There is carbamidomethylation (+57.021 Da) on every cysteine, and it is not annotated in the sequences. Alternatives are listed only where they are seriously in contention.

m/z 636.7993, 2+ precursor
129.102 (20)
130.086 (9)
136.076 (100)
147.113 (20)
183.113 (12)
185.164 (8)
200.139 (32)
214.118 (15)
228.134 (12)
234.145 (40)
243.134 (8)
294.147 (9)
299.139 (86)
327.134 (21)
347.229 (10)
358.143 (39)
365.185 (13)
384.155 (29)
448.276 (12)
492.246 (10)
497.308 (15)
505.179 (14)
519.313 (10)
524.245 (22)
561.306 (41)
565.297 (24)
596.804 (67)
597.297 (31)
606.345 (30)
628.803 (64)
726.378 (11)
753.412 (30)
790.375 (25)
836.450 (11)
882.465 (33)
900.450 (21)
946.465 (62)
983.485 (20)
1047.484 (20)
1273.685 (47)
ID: YYGVNDPVAM(ox)K 99%
Mods: oxidation on M10
Chemical formula: C57H85N13O18S
Monoisotopic mass: 1271.5856 Da
Error: -1.2 ppm
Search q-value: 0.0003
Neutral mass: 1271.584 Da
Order not shown by the fragments: N5-D6, P7-V8
Fragment ions:
129.102 (20) = y(1)-H2O+
130.086 (9) = y(1)-NH3+
136.076 (100) = imm Y
147.113 (20) = y(1)+
183.113 (12) = ?
185.164 (8) = ?
200.139 (32) = ?
214.118 (15) = ?
228.134 (12) = ?
234.145 (40) = ?
243.134 (8) = ?
294.147 (9) = y(2)+
299.139 (86) = a(2)+
327.134 (21) = b(2)+
347.229 (10) = ?
358.143 (39) = ?
365.185 (13) = y(3)+
384.155 (29) = b(3)+
448.276 (12) = ?
492.246 (10) = ?
497.308 (15) = y(5)-CH4SO+
505.179 (14) = ?
519.313 (10) = ?
524.245 (22) = ?
561.306 (41) = y(5)+
565.297 (24) = ?
596.804 (67) = ?
597.297 (31) = ?
606.345 (30) = ?
628.803 (64) = ?
726.378 (11) = y(7)-CH4SO+
753.412 (30) = ?
790.375 (25) = y(7)+
836.450 (11) = ?
882.465 (33) = y(9)-CH4SO+
900.450 (21) = ?
946.465 (62) = y(9)+
983.485 (20) = ?
1047.484 (20) = ?
1273.685 (47) = ?

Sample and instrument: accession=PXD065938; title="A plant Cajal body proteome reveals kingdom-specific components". Organism: Nicotiana benthamiana. Protease for the digest: trypsin. The peak lists were processed by MaxQuant, which moves fragments of known charge to their 1+ m/z.